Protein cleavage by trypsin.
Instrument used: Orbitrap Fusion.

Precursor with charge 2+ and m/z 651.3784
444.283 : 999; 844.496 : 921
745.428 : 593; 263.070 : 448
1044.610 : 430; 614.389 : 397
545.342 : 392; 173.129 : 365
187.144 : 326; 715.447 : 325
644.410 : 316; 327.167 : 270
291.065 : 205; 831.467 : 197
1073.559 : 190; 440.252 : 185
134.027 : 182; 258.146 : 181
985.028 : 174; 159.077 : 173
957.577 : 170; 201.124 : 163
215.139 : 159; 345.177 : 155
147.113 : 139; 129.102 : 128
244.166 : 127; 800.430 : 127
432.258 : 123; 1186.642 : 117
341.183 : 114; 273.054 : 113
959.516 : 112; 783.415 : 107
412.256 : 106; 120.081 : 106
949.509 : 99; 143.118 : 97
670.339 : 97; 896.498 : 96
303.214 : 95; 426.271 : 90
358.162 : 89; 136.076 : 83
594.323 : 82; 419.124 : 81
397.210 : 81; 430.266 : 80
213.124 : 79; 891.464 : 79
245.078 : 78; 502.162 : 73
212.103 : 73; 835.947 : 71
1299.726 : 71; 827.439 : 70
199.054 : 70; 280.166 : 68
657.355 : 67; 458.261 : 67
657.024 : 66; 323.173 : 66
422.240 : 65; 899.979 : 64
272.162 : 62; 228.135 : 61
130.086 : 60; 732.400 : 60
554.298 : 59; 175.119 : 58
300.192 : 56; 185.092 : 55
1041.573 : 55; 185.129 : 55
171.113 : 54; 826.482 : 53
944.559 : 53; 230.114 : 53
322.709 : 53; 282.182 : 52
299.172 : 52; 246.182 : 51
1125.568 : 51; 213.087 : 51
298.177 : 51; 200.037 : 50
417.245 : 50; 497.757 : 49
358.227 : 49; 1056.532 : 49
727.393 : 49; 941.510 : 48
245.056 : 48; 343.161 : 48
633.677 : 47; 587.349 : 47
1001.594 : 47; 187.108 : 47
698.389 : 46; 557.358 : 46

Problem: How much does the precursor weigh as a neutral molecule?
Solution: 1300.742 Da, i.e. (m/z − 1.00728) × 2.

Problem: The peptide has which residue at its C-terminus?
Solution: Lysine, symbol K.

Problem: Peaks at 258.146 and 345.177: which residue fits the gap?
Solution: Gap: 87.031 | Match: serine (S) | Residue mass: 87.032

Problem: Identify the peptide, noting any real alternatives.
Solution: {"TGVSIVMGIPTVK": "near certain, 99%"}

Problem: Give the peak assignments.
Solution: 147.113 y1, 246.182 y2, 444.283 y4, 614.389 y6, 745.428 y7, 844.496 y8, 957.577 y9, 1044.610 y10, 159.077 b2, 258.146 b3, 345.177 b4, 458.261 b5, 129.102 y1-H2O, 130.086 y1-NH3, 426.271 y4-H2O, 826.482 y8-H2O, 327.167 b4-H2O, 440.252 b5-H2O, 430.266 a5, 280.166 internal-PTV-H2O, 282.182 internal-VSI-H2O, 298.177 internal-PTV, 300.192 internal-VSI